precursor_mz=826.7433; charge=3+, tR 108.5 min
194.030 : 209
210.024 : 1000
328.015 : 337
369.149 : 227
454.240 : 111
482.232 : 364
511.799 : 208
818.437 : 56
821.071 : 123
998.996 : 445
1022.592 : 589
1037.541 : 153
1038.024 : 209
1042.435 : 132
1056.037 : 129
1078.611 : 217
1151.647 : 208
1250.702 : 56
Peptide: SGSHLGAANSC(+57.02)WVEPDKHTLALK
Match confidence: 90%
Molecular formula: C107H168N32O34S; Calculated monoisotopic mass: 2477.2121 Da; Precursor error: -1.6 ppm; Share of listed intensity explained: 47%; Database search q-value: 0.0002; Source protein: Mannosyltransferase (PP_1780, Q88LZ6); Protein positions: 740-762; Species: Pseudomonas putida; Neutral mass: 2477.208 Da; Residues the ladder does not order: S1-H4, G6-C11, V13-E14, P15-K23
Identified fragments: 369.149 [b4]; 454.240 [a5]; 482.232 [b5]; 511.799 [y9++]; 821.071 [precursor-NH3+++]; 998.996 [y18++]; 1022.592 [y9]; 1042.435 [b11]; 1250.702 [y11]

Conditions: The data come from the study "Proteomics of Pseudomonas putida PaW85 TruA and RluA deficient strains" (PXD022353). Organism: Pseudomonas putida KT2440. Cleavage enzyme: trypsin. Note that the instrument was LTQ Orbitrap XL.